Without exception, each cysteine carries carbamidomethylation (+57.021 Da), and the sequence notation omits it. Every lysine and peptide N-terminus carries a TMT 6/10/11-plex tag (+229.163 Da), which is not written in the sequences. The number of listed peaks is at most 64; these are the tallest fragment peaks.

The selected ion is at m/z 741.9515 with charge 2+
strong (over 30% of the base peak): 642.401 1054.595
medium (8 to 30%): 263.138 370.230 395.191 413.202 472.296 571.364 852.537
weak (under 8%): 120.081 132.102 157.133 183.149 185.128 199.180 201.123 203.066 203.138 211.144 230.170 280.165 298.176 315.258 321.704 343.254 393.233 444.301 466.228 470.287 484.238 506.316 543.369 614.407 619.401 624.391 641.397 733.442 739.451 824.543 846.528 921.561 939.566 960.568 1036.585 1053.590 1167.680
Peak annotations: y1 +I = 132.10; y2 +A = 203.14; b1 +L = 343.25; b2 +E = 472.30; b3 +V = 571.36; b4 +A = 642.40; b5 +P = 739.45; b6 +I = 852.54; b7 +S = 939.57; b8 +D = 1054.60; b9 +I = 1167.68; y2-18 = 185.13; b4-18 = 624.39; b7-18 = 921.56; b8-18 = 1036.59; a1 = 315.26; a2 = 444.30; a3 = 543.37; a4 = 614.41; a6 = 824.54; p-17(2+) = 733.44; int(PI-28) = 183.15; int(IS) = 201.12; int(SD) = 203.07; int(PI) = 211.14; int(PIS-18) = 280.17; int(PIS) = 298.18; int(PISD) = 413.20; cleaved tag = 230.17
Sequence: LEVAPISDIIAI [99%]
Modified residues: only the fixed ones
Calculated monoisotopic mass: 1481.8908 Da
Precursor mass error: -1.6 ppm
Explained intensity: 80%
Bonds covered: 11 of 11
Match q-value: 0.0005
Organism: Homo sapiens
Precursor neutral mass: 1481.888 Da
Specificity: one end was not made by the enzyme
Stretches of unproven order: none

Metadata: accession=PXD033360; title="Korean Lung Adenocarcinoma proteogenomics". The sample analysed here came from Homo sapiens. Recorded for this sample: material: lung tissue; clinical group: never-smoker lung adenocarcinoma without EGFR or ALK alteration; extract: tryptic peptides, high-pH reversed-phase fraction, global proteome; fraction: 22. The protein sample was treated with trypsin for digestion. Fragment spectra were generated by HCD and measured on Q Exactive.